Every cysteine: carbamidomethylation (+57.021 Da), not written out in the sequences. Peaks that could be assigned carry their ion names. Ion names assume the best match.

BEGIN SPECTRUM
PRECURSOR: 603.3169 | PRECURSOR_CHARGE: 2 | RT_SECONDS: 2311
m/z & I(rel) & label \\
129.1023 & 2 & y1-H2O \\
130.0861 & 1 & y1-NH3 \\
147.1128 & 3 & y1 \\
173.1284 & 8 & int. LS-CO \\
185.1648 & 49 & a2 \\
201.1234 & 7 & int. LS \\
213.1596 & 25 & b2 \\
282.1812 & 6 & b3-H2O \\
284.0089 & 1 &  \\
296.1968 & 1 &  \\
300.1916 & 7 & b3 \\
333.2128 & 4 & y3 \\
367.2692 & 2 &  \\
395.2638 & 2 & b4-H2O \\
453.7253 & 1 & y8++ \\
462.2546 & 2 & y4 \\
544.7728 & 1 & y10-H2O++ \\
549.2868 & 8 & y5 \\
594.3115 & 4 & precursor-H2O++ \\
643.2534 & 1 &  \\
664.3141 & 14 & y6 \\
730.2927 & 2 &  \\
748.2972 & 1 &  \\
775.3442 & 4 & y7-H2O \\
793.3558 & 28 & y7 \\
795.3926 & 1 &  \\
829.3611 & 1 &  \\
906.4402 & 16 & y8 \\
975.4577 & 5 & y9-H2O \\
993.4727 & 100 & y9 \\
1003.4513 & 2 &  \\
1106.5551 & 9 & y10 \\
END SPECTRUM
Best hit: VLSLEDSESVK
Confidence: almost certain
Mods: none
Elemental formula: C51H88N12O21
Calculated monoisotopic mass: 1204.6187 Da
Mass error: +0.5 ppm
From protein: Uncharacterized protein C3orf20 (C3orf20, Q8ND61)
Location: 837-847
Organism: Homo sapiens
Measured neutral mass: 1204.619 Da

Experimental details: Taxon: Homo sapiens. How were the ions fragmented? By HCD.